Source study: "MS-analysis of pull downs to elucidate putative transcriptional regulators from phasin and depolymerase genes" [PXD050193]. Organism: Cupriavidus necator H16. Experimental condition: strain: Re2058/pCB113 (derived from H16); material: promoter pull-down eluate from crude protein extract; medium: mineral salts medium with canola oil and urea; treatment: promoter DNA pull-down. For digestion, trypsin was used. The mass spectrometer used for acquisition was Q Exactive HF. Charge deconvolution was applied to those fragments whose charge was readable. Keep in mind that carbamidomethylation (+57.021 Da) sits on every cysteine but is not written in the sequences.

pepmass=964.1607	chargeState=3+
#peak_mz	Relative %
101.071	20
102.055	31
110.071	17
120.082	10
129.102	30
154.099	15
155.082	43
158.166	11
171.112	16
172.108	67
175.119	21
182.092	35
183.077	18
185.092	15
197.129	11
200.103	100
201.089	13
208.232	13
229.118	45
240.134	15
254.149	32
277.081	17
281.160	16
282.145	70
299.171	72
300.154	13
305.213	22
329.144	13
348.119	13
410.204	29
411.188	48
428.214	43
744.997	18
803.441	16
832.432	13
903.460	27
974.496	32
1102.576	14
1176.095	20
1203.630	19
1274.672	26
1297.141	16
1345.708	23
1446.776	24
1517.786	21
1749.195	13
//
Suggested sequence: QAVEIAETNFQAAATAATKAAQQASATAR
Confidence: highly likely
Mods: none | Theoretical neutral mass: 2889.4581 Da | Share of listed intensity explained: 70% | Cleavages seen: 13 of 28 | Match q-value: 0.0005 | Protein's organism: Cupriavidus necator
Identified fragments: 200.103 b2; 299.171 b3; 282.145 b3-NH3; 172.108 a2; 411.188 b4-NH3; 229.118 int. VE; 428.214 b4; 182.092 b2-H2O; 974.496 y10; 102.055 immonium E; 410.204 b4-H2O; 903.460 y9; 1274.672 y13; 1446.776 y15; 1345.708 y14; 175.119 y1; 1517.786 y16; 101.071 a1; 1203.630 y12; 183.077 b2-NH3; 171.112 int. AV; 281.160 b3-H2O; 1102.576 y11; 832.432 y8; 300.154 int. AVE; 120.082 immonium F